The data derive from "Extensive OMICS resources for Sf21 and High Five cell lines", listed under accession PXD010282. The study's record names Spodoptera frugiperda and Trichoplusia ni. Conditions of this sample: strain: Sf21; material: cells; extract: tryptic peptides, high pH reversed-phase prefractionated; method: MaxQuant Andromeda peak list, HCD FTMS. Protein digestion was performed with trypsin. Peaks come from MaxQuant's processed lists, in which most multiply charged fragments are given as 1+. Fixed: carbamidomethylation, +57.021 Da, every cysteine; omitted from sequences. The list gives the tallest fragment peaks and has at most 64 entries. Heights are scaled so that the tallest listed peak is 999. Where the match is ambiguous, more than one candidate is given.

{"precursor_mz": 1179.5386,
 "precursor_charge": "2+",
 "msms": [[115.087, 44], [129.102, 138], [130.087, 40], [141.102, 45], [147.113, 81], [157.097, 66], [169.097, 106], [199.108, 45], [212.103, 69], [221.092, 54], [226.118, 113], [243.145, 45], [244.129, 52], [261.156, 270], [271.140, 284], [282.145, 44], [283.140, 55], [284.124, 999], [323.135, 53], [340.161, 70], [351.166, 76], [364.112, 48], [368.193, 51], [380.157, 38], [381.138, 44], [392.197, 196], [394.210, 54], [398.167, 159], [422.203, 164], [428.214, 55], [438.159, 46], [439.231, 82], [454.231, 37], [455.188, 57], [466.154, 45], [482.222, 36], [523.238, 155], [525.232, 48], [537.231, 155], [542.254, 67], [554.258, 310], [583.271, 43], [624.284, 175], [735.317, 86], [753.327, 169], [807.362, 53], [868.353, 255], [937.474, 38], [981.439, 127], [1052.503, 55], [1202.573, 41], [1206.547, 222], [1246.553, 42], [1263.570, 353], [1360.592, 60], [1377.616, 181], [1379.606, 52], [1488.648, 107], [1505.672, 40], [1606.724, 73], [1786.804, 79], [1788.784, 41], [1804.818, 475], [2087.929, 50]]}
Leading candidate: VGNPADPTTQNGPQIDETMMNK [almost certain]
Modifications: none; Chemical formula: C96H156N28O37S2; Share of listed intensity explained: 84%; Bonds covered: 17 of 21; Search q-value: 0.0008; Source protein: SFRICE_015281 (SFRICE_015281, A0A2H1VZJ0)
Assignments: a2 (129.102) | y1-17 (130.087) | PA-28 internal (141.102) | y1 (147.113) | b2 (157.097) | PA internal (169.097) | PT internal (199.108) | NP internal (212.103) | PQ internal (226.118) | a3 (243.145) | y2-17 (244.129) | y2 (261.156) | b3 (271.140) | NPA internal (283.140) | PAD internal (284.124) | GNPA internal (340.161) | b4-17 (351.166) | b4 (368.193) | y3 (392.197) | NPAD internal (398.167) | b5-17 (422.203) | PTTQ internal (428.214) | b5 (439.231) | PQID internal (454.231) | PADPT internal (482.222) | y4 (523.238) | b6-17 (537.231) | PTTQN internal (542.254) | b6 (554.258) | PQIDE internal (583.271) | y5 (624.284) | y6 (753.327) | y7 (868.353) | y8 (981.439) | y10 (1206.547) | y11-17 (1246.553) | y11 (1263.570) | y13-17 (1488.648) | y13 (1505.672) | y14 (1606.724) | y16-18 (1786.804) | y16 (1804.818) | y19 (2087.929)